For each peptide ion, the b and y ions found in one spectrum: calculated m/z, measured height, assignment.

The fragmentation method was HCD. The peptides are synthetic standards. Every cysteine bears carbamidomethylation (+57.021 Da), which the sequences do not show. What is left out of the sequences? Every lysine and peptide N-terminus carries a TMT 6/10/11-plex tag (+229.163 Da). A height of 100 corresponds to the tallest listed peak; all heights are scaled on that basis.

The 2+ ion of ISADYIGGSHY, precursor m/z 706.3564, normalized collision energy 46
319.140	12	y2+
343.254	15	b1+
430.286	13	b2+
501.323	8	b3+
520.215	2	y5+
616.350	100	b4+
779.414	25	b5+
892.498	4	b6+
949.519	4	b7+
1006.541	2	b8+

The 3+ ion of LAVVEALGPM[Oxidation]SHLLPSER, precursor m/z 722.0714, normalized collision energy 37
175.119	34	y1+
304.162	1	y2+
343.254	28	b1+
391.194	4	y3+
414.291	22	b2+
426.240	16	y7++
469.756	8	y8++
488.246	92	y4+
513.360	58	b3+
591.800	18	y10++
601.330	61	y5+
612.428	49	b4+
620.311	14	y11++
676.853	4	y12++
714.414	57	y6+
725.900	11	b12++
741.471	84	b5+
782.442	8	b13++
812.508	100	b6+
838.984	4	b14++
851.473	29	y7+
887.510	4	b15++
925.592	34	b7+
938.505	28	y8+
982.613	46	b8+
995.548	4	b17++
1085.541	3	y9+
1182.594	5	y10+
1239.615	9	y11+
1313.734	4	b11+

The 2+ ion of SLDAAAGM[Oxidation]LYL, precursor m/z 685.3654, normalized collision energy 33
295.165	38	y2+
430.286	3	b2+
545.313	14	b3+
616.350	16	b4+
687.387	53	b5+
758.425	36	b6+
815.446	100	b7+
962.481	90	b8+
1075.566	34	b9+
1238.629	1	b10+

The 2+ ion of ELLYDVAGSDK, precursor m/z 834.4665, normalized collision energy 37
359.213	84	b1+
376.276	100	y1+
472.297	79	b2+
491.303	12	y2+
578.335	11	y3+
585.381	63	b3+
635.356	36	y4+
706.393	41	y5+
748.444	20	b4+
805.462	43	y6+
863.471	96	b5+
920.489	28	y7+
962.540	23	b6+
1033.577	15	b7+
1083.552	29	y8+
1090.598	5	b8+
1177.630	3	b9+
1196.636	13	y9+
1292.657	12	b10+
1309.720	11	y10+

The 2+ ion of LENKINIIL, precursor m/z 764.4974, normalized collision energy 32
245.186	2	y2+
343.254	8	b1+
472.297	16	b2+
528.853	16	y7++
585.866	77	b6++
642.408	100	b7++
698.950	71	b8++
1056.682	3	b5+
1185.740	2	y8+

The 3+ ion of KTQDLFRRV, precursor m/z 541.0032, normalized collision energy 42
118.086	2	y1+
274.187	19	y2+
294.218	8	b1++
344.742	3	b2++
345.724	36	y5++
403.238	3	y6++
408.771	11	b3++
430.288	18	y3+
466.284	100	b4++
522.826	33	b5++
587.428	5	b1+
596.361	23	b6++
674.411	52	b7++
690.441	15	y5+
805.468	3	y6+
931.561	16	b4+
1034.574	5	y8+

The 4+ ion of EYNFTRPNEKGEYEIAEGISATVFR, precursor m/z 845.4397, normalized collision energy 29
175.119	38	y1+
520.772	12	b6++
522.303	12	y4+
593.341	25	y5+
642.004	25	b12+++
680.373	75	y6+
739.372	100	b14+++
777.067	50	b15+++
793.457	12	y7+
800.746	50	b16+++
843.760	62	b17+++
850.478	75	y8+
862.767	38	b18+++
900.462	25	b19+++
929.473	12	b20+++
979.521	50	y9+
1050.558	62	y10+
1108.555	25	b14++
1163.642	25	y11+
1170.108	25	y19++
1293.647	12	b18++

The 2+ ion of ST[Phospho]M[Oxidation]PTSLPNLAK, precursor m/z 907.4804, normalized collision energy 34
317.202	19	b1+
376.276	49	y1+
447.313	23	y2+
498.216	21	b2+
560.397	11	y3+
645.252	5	b3+
674.440	5	y4+
771.493	100	y5+
884.577	10	y6+
971.609	13	y7+
1043.468	1	b7+
1072.656	3	y8+
1169.709	33	y9+
1316.745	6	y10+

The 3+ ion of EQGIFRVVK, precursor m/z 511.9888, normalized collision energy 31
238.176	2	y2++
359.213	29	b1+
365.760	9	y4++
376.276	81	y1+
439.295	5	y5++
475.344	91	y2+
480.777	92	b6++
487.271	13	b2+
524.347	22	y7++
530.311	15	b7++
544.293	48	b3+
574.413	82	y3+
579.845	26	b8++
588.377	64	y8++
657.377	100	b4+
804.445	16	b5+